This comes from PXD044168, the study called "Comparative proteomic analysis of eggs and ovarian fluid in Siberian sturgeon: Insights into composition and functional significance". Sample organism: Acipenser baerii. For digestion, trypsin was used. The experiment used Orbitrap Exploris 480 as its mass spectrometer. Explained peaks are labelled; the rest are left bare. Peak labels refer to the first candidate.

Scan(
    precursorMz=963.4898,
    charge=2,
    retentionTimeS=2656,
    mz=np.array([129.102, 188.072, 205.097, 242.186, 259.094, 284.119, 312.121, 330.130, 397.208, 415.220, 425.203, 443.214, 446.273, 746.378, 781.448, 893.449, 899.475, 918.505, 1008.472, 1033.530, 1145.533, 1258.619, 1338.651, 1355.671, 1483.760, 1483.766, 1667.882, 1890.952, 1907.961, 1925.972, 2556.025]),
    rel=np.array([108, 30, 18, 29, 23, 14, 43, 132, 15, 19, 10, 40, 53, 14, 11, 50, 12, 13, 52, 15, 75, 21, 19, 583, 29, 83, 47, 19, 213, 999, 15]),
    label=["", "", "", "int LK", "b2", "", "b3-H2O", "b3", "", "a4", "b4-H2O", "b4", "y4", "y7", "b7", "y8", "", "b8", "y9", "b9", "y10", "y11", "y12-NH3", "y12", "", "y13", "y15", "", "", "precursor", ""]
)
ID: EEALKPLHDFANDAISR - high, 99%
Chemical formula: C84H132N24O28; Mass error: +0.4 ppm; Explained intensity: 83%; Bond coverage: 10 of 16; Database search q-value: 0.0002; Measured neutral mass: 1924.965 Da; Order not fixed by the main ion series: A11-D13, A14-R17